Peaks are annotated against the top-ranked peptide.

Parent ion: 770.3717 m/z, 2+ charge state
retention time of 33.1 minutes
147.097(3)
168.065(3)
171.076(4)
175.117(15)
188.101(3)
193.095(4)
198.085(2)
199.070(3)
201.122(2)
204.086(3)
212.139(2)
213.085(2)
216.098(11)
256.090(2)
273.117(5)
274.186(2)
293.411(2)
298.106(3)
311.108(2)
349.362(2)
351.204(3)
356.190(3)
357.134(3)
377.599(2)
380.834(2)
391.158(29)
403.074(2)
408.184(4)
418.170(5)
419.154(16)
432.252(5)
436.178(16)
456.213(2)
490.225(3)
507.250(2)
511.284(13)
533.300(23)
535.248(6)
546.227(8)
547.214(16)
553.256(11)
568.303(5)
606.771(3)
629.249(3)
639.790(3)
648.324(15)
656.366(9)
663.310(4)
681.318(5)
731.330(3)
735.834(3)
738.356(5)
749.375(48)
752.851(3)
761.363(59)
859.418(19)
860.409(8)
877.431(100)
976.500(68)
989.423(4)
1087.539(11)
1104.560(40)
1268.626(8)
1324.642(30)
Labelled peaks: 175.117 is y_1 +R, 274.186 is y_2 +V, 432.252 is y_4 +SA, 533.300 is y_5 +T, 648.324 is y_6 +D, 749.375 is y_7 +T, 877.431 is y_8 +Q, 976.500 is y_9 +V, 1104.560 is y_10 +Q, 1324.642 is y_12 +GY, 216.098 is b_2 +QS, 273.117 is b_3 +G, 436.178 is b_4 +Y, 663.310 is b_6 +QV, 859.418 is y_8-H2O, 860.409 is y_8-NH3, 1087.539 is y_10-NH3, 198.085 is b_2-H2O, 199.070 is b_2-NH3, 256.090 is b_3-NH3, 418.170 is b_4-H2O, 419.154 is b_4-NH3, 546.227 is b_5-H2O, 547.214 is b_5-NH3, 989.423 is b_9-H2O, 188.101 is a_2, 408.184 is a_4, 761.363 is parent-H2O++, 356.190 is internal QVQ
Candidate: QSGYQVQTDTSAVR 0.99
Mods: none
Calculated mass: 1538.7325 Da
Mass error: -2.4 ppm
Intensity explained: 77%
Cleavages seen: 11 of 13
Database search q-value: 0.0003
Neutral mass: 1538.729 Da
Order not fixed by the main ion series: Q1-S2, S11-A12

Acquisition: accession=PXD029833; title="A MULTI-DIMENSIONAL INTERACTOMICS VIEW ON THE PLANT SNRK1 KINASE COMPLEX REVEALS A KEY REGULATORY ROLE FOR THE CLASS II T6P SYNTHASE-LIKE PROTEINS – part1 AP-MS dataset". The sample originates from Arabidopsis thaliana. Protease: trypsin.